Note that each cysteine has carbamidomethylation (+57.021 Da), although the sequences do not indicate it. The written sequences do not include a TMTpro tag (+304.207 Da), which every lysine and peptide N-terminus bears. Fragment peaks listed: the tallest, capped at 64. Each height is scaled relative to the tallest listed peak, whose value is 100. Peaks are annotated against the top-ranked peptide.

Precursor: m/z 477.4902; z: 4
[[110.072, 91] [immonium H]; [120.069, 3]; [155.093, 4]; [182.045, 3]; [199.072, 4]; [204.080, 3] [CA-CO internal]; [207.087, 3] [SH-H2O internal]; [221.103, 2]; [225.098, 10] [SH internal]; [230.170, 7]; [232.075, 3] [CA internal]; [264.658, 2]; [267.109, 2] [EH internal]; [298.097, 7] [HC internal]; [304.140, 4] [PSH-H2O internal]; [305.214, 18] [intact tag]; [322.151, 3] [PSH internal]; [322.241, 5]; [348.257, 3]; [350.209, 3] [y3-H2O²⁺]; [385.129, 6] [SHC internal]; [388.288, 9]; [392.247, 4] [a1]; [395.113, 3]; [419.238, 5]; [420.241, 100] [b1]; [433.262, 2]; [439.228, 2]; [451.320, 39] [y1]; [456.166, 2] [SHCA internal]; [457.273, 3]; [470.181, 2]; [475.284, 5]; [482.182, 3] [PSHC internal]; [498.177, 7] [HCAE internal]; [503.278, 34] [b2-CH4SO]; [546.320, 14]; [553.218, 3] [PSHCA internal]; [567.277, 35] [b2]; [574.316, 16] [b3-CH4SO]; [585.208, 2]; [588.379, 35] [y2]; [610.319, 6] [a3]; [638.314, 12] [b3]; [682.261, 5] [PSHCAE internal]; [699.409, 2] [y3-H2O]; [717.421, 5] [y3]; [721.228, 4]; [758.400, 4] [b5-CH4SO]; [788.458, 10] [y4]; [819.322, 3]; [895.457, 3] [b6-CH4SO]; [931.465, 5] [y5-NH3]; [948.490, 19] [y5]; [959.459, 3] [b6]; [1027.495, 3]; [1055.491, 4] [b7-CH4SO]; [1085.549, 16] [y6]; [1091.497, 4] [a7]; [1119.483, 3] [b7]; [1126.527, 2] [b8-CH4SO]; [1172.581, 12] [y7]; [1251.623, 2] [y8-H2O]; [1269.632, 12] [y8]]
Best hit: DM(+15.99)APSHCAEHK (secure, 99%)
Modifications: oxidation on M2 | Calculated mass: 1905.9322 Da | Mass error: -0.3 ppm | From protein: GDH/6PGL endoplasmic bifunctional protein (H6PD, O95479) | Organism: Homo sapiens

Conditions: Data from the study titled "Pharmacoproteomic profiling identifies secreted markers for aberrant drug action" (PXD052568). Material from Homo sapiens was analysed. Secretome or cell samples prepared by SP3 with trypsin/LysC digestion, TMT or TMTpro labelling, and high-pH reversed-phase fractionation. Nano-LC C18 (50 cm) separation, data-dependent HCD on Q Exactive or Orbitrap Fusion Lumos. Recorded for this sample: strain: HepaRG. Proteolytic enzyme: trypsin.